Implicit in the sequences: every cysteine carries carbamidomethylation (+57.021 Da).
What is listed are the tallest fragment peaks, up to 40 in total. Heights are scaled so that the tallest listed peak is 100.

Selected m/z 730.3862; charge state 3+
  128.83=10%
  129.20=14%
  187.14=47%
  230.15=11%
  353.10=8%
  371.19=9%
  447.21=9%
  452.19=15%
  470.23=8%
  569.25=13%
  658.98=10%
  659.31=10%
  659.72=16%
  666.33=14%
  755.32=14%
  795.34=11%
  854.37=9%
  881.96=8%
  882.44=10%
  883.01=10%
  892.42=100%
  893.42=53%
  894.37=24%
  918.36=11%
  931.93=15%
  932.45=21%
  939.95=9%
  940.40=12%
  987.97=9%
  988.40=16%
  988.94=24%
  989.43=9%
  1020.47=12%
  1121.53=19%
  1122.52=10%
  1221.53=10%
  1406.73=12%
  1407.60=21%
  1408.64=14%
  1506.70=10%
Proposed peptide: TLPN[Deamidated]GTVVGEVTKPETINYR, 80%
Peak labels: 187.14 a2, 447.21 y7++, 452.19 y3, 569.25 y15+++, 658.98 y18+++, 666.33 y5, 795.34 y6, 882.44 y16++, 892.42 y7, 893.42 y7 iso1, 939.95 y17++, 988.40 y18++, 1020.47 y8, 1121.53 y9, 1122.52 y9 iso1, 1406.73 y12, 1506.70 b15-NH3

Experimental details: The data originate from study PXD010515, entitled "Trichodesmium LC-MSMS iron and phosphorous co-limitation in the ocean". Organism(s): Trichodesmium erythraeum IMS101. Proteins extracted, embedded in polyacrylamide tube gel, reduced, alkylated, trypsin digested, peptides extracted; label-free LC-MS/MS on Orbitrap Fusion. The sample: strain: IMS101. Enzymatic digestion was performed using trypsin. These spectra were measured on Orbitrap Fusion. Expect fragment mass errors of up to 0.5 m/z.